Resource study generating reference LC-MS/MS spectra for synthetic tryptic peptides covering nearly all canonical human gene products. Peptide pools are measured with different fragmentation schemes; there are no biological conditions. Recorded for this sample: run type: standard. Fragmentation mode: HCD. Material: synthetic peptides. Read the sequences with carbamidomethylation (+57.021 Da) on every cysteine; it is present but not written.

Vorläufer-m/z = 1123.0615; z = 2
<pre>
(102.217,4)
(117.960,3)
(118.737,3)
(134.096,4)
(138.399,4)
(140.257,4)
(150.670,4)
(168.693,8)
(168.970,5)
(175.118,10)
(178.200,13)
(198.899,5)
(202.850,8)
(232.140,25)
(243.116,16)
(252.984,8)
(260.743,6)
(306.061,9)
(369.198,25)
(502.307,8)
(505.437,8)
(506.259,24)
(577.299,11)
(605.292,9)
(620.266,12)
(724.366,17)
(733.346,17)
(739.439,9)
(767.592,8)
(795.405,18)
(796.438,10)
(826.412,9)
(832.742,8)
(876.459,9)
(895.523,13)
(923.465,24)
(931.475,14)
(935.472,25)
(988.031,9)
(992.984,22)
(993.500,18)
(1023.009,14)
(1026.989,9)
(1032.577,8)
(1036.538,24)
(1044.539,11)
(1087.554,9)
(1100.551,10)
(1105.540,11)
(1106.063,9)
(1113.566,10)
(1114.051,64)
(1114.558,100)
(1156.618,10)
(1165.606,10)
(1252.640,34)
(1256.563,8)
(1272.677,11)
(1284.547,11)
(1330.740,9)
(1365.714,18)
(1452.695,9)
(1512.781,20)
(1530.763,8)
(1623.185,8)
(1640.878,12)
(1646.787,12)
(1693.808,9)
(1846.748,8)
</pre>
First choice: LFDTQQFLSELQAFAHHGR
Reliability: 0.99
PTMs: none
Molecular formula: C102H149N29O29
Theoretical neutral mass: 2244.1076 Da
Precursor error: +0.4 ppm
Explained intensity: 56%
Precursor neutral mass: 2244.108 Da
Stretches of unproven order: L1-F2, T4-Q5
Fragment annotation: 175.12 [y(1)+], 232.14 [y(2)+], 369.20 [y(3)+], 506.26 [y(4)+], 577.30 [y(5)+], 724.37 [y(6)+], 795.41 [y(7)+], 923.47 [y(8)+], 1036.54 [y(9)+], 1165.61 [y(10)+], 1252.64 [y(11)+], 1365.71 [y(12)+], 1512.78 [y(13)+], 935.47 [y(16)++], 992.98 [y(17)++], 605.29 [b(5)+], 733.35 [b(6)+], 993.50 [b(8)+], 1026.99 [b(18)-H2O++], 1114.05 [prec-H2O++], 1114.56 [prec-NH3++]